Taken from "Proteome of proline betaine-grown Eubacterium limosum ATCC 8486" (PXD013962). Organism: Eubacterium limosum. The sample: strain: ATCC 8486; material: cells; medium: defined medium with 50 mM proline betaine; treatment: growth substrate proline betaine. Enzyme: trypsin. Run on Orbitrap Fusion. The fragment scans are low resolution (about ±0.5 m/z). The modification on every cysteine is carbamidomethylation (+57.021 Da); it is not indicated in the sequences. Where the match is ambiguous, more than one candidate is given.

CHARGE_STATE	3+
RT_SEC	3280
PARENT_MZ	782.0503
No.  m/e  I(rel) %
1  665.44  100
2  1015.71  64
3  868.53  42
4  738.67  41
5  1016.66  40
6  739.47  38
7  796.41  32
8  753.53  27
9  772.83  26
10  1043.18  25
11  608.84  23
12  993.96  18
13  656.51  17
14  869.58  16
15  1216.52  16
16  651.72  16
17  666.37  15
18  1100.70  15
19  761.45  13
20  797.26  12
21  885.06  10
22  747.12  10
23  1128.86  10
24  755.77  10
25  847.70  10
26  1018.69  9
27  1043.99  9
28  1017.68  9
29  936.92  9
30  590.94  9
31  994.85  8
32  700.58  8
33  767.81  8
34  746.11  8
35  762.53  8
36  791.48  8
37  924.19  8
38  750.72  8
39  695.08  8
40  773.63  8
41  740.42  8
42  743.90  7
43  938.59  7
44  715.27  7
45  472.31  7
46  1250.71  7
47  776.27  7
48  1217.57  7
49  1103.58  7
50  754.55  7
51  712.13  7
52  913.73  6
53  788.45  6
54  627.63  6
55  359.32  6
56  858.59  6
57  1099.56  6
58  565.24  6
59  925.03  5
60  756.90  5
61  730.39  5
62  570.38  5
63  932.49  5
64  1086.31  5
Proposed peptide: GMEHGMEPTDMLFDPLALVIK
Confidence: 0.99
Modified residues: none | Chemical formula: C104H166N24O31S3 | Precursor error: -0.9 ppm | Bonds covered: 10 of 20 | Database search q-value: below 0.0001 | Protein: Carbon monoxide dehydrogenase (acsE, A0A0U3EME7) | Species: Eubacterium limosum
Peak identities: 359.32 y(3), 472.31 y(4), 565.24 y(10)^2, 608.84 b(11)^2, 656.51 y(6), 665.44 b(12)^2, 738.67 y(13)^2, 753.53 y(7), 754.55 y(7) iso1, 776.27 p-18^3, 796.41 b(14)^2, 868.53 y(8), 869.58 y(8) iso1, 1015.71 y(9), 1016.66 y(9) iso1, 1043.18 b(19)^2, 1099.56 b(20)^2, 1128.86 y(10), 1216.52 b(11), 1217.57 b(11) iso1